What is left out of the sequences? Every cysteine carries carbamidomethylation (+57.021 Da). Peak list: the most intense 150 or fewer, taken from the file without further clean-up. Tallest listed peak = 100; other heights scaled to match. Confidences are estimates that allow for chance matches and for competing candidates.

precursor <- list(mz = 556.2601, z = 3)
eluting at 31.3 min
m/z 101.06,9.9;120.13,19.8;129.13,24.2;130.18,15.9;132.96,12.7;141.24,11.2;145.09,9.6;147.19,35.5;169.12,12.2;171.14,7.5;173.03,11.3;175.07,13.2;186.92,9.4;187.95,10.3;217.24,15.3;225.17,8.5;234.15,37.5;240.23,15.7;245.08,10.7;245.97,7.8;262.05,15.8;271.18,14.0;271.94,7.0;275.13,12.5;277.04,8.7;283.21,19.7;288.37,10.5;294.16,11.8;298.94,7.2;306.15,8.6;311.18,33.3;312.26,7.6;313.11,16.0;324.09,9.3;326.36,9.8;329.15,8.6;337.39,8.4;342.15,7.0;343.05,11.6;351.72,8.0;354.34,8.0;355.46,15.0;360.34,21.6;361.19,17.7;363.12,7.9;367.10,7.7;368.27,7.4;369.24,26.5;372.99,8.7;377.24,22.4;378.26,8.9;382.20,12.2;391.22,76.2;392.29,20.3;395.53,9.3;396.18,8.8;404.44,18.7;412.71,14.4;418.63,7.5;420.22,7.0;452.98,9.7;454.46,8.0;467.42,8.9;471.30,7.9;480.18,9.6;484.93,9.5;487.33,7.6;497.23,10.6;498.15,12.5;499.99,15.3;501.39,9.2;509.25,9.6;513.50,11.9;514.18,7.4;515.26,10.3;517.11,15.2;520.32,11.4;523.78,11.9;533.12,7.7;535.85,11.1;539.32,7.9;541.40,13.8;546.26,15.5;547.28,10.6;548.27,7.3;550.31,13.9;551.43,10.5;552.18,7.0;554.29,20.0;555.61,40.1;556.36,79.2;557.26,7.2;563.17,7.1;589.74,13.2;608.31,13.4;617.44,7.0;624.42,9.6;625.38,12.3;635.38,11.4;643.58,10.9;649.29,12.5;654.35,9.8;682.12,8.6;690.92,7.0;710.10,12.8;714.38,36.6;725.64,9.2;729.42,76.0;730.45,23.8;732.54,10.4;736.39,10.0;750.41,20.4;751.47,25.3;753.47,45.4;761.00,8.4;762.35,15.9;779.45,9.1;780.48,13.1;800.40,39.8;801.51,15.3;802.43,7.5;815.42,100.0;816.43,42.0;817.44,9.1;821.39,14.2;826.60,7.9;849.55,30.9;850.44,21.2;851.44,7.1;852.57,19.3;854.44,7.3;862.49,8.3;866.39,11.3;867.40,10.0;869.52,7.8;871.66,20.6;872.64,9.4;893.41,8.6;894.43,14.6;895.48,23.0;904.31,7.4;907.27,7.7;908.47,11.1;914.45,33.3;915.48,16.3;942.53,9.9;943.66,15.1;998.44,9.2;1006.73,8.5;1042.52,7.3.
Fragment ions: {"147.19": "y(1)", "294.16": "y(2)", "391.22": "y(3)", "714.38": "y(5)", "815.42": "y(6)", "914.45": "y(7)", "1042.52": "y(8)", "145.09": "b(2)", "369.24": "b(4)", "497.23": "b(5)", "625.38": "b(6)", "377.24": "b(7)^2", "761.00": "b(13)^2", "129.13": "y(1)-H2O", "608.31": "b(6)-NH3", "120.13": "immonium F", "392.29": "y(3) isotope", "816.43": "y(6) isotope", "915.48": "y(7) isotope"}
Best candidate: GSSHQQQVTCYPFK, confident
Mods: only the fixed ones
Precursor error: +0.9 ppm
Explained intensity: 23%
Protein match: Protein O-mannosyl-transferase 1 (POMT1, Q9Y6A1)
Neutral mass: 1665.758 Da
Order taken from the database: G1-S2, S3-H4, C10-Y11

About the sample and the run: Source species: Homo sapiens. Cleaved with trypsin. Which instrument and fragmentation? Orbitrap Eclipse and HCD. Fragment tolerance: 0.5 m/z.